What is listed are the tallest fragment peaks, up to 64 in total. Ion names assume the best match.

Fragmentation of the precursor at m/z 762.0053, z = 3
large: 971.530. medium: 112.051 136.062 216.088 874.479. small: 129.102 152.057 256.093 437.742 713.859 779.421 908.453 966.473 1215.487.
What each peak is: 874.48 = y7 | 437.74 = y7 2+ | 971.53 = y8 | 779.42 = y13 2+ | 908.45 = y15 2+ | 256.09 = b3-H3PO4 | 1215.49 = b11-H3PO4
Peptide: DS(ph)ADEEDLEKTPPELVNFR, very likely, 85% / DSADEEDLEKT(ph)PPELVNFR, long shot, 5%
Too few site-determining ions to place the modification firmly.
Monoisotopic mass: 2282.9944 Da; Matched intensity: 66%; Cleavages seen: 4 of 18; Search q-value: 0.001; Source protein: Ubiquitin-like domain-containing protein (A0A913XAB2); Precursor neutral mass: 2282.994 Da

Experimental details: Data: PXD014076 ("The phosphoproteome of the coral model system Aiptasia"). The sample was taken from Exaiptasia diaphana. Phosphoproteomics of the sea anemone Aiptasia comparing aposymbiotic (symbiont-free) and symbiotic anemones. Conditions of this sample: material: whole anemones; extract: TiO2 phosphopeptide enrichment after high pH fractionation. Digestion enzyme: trypsin. Multiply charged fragments may be listed at their singly charged m/z, since the data were charge-deconvoluted.